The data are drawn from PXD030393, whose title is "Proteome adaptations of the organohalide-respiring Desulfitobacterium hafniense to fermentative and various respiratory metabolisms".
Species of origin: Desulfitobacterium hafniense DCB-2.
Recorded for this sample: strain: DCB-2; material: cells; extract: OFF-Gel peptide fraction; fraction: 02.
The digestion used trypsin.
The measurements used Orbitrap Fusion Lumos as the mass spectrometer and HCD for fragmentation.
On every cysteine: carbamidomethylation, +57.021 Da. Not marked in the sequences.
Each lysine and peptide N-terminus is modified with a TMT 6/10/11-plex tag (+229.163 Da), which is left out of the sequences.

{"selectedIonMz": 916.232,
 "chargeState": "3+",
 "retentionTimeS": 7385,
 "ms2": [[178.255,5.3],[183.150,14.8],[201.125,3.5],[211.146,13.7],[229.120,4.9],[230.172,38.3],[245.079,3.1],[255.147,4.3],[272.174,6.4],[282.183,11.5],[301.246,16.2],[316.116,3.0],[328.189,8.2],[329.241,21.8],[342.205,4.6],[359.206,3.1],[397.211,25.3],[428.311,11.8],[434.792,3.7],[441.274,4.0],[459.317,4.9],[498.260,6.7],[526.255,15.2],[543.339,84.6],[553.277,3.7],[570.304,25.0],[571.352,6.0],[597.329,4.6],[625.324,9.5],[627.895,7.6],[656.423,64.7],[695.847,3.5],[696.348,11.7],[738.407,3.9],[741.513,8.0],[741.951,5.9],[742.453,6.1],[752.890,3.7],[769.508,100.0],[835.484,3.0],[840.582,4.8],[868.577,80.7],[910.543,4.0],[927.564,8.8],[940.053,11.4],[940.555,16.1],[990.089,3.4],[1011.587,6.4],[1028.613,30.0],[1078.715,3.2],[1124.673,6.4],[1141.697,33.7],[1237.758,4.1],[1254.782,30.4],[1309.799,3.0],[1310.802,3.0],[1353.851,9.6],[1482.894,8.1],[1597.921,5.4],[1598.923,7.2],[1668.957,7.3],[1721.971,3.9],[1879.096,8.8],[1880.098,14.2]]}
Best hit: VVDILVPLADEVIITKPNSPR
Est. probability: 99%
Modifications: only the fixed ones; Molecular formula: C120[13C]8H218N28[15N]2O35; Calculated mass: 2745.6410 Da; Share of listed intensity explained: 93%; Backbone bonds with an ion: 17 of 20; Organism: Desulfitobacterium hafniense; Order taken from the database: P7-L8, P17-N18, P20-R21
Fragment assignments: internal-PL-CO (183.150), internal-DI-CO (201.125), internal-PL (211.146), internal-DI (229.120), whole tag (230.172), internal-DE (245.079), y2-NH3 (255.147), y2 (272.174), internal-PLA (282.183), a1 (301.246), internal-ADE (316.116), internal-VDI (328.189), b1 (329.241), internal-DIL (342.205), y3 (359.206), internal-PLAD (397.211), b2 (428.311), internal-VDIL (441.274), internal-TK (459.317), internal-PLADE (526.255), b3 (543.339), y5-NH3 (553.277), y5 (570.304), y8++ (571.352), internal-PLADEV (625.324), y9++ (627.895), b4 (656.423), a5 (741.513), y11++ (741.951), y11++ M+1 (742.453), b5 (769.508), a6 (840.582), b6 (868.577), y6 (927.564), y15++ (940.053), y15++ M+1 (940.555), y7-NH3 (1011.587), y7 (1028.613), b8 (1078.715), y8-NH3 (1124.673), y8 (1141.697), y9-NH3 (1237.758), y9 (1254.782), y10 (1353.851), y11 (1482.894), y12 (1597.921), y12 M+1 (1598.923), y13 (1668.957), y15 (1879.096), y15 M+1 (1880.098)